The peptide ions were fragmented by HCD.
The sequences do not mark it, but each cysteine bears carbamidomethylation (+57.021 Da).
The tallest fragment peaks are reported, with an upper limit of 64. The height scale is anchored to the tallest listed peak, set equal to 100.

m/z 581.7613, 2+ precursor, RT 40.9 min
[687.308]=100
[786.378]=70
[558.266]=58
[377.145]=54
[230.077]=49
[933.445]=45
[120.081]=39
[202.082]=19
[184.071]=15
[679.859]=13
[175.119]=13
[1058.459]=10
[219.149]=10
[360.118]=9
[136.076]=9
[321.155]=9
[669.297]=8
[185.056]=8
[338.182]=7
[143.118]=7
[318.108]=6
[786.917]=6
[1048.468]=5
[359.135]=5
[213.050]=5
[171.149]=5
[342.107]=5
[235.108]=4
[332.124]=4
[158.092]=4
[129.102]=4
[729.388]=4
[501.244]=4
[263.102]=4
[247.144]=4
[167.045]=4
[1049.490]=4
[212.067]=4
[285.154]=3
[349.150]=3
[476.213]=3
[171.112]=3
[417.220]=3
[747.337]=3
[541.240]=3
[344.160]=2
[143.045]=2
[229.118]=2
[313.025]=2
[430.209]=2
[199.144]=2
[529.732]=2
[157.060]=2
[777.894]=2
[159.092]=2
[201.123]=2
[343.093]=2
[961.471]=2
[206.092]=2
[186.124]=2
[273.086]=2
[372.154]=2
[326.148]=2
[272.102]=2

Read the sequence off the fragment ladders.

Converting the precursor at m/z 581.7613 (2+) to neutral mass gives 1161.508 Da.

The y-ion series, read from the C-terminus, with a start of 19.018 (water plus a proton):
y1 175.119: +156.101 = R
y2 338.182: +163.063 = Y
y3 501.244: +163.062 = Y
y4 558.266: +57.022 = G
y5 687.308: +129.042 = E
y6 786.378: +99.070 = V
y7 933.445: +147.067 = F
y8 1048.468: +115.023 = D
Step from the final y ion to the whole peptide (MH+): 114.05 = N

b ions read from the N-terminal end; the starting point is a proton (1.007):
b2 230.077: +229.070 = a gap that may be D + N (this step gives no order)
b3 377.145: +147.068 = F
b4 476.213: +99.068 = V

The matched peptide is NDFVEGYYR, calculated mass 1161.509 Da.

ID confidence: confident
Labelled peaks:
mz,ion
687.31,y5
786.38,y6
558.27,y4
377.15,b3
230.08,b2
933.45,y7
120.08,immonium F
202.08,a2
175.12,y1
219.15,internal-FV-CO
360.12,b3-NH3
136.08,immonium Y
321.16,y2-NH3
669.30,y5-H2O
338.18,y2
1048.47,y8
359.14,b3-H2O
213.05,b2-NH3
235.11,internal-DF-CO
158.09,y1-NH3
501.24,y3
263.10,internal-DF
247.14,internal-FV
212.07,b2-H2O
349.15,a3
476.21,b4
541.24,y4-NH3
344.16,y5 2+
229.12,internal-VE
201.12,internal-VE-CO